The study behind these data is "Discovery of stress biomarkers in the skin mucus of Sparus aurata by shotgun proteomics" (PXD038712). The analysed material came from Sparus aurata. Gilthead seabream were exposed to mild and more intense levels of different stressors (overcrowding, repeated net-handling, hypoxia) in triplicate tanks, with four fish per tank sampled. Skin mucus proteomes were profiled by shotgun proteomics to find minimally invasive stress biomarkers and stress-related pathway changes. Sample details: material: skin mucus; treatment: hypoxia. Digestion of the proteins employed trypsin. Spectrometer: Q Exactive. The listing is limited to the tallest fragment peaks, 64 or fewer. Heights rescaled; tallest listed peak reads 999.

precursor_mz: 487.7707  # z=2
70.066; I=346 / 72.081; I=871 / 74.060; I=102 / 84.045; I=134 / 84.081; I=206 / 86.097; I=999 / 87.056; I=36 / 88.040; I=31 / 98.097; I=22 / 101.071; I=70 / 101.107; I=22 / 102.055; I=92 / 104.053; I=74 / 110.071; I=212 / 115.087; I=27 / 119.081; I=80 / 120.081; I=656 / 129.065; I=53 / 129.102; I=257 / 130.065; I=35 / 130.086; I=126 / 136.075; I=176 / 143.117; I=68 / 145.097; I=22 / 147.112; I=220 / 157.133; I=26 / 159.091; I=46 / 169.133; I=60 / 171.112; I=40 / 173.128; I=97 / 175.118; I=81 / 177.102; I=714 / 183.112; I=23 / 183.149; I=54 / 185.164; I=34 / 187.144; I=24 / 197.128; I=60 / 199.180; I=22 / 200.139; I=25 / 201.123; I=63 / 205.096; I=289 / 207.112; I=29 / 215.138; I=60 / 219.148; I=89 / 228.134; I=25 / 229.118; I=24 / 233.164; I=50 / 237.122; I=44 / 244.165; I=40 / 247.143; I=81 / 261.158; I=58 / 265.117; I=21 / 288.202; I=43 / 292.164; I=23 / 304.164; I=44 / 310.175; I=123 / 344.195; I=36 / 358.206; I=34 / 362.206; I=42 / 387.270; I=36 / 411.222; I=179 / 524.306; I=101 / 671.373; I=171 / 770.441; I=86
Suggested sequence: GFVFITYK - 0.99
Modifications: none | Molecular formula: C50H71N9O11 | Monoisotopic mass: 973.5273 Da | Error: -0.5 ppm | Intensity explained: 74% | Backbone bonds with an ion: 6 of 7 | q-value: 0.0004 | Protein match: Heterogeneous nuclear ribonucleoprotein A/B (HNRNPAB, A0A671VDB1) | Taxon: Sparus aurata | Observed mass: 973.527 Da | Order not fixed by the main ion series: G1-F2
Interpreted peaks:
- 72.08: immonium V
- 74.06: immonium T
- 84.08: immonium K-NH3
- 86.10: immonium L/I
- 101.11: immonium K
- 120.08: immonium F
- 129.10: y1-H2O+
- 130.09: y1-NH3+
- 136.08: immonium Y
- 147.11: y1+
- 177.10: a2+
- 187.14: internal-IT-CO
- 197.13: internal-IT-H2O
- 205.10: b2+
- 215.14: internal-IT
- 219.15: internal-FV-CO
- 233.16: internal-FI-CO
- 237.12: internal-TY-CO
- 247.14: internal-FV
- 261.16: internal-FI
- 265.12: internal-TY
- 292.16: y2-H2O+
- 304.16: b3+
- 310.18: y2+
- 344.20: internal-FIT-H2O
- 362.21: internal-FIT
- 411.22: y3+
- 524.31: y4+
- 671.37: y5+
- 770.44: y6+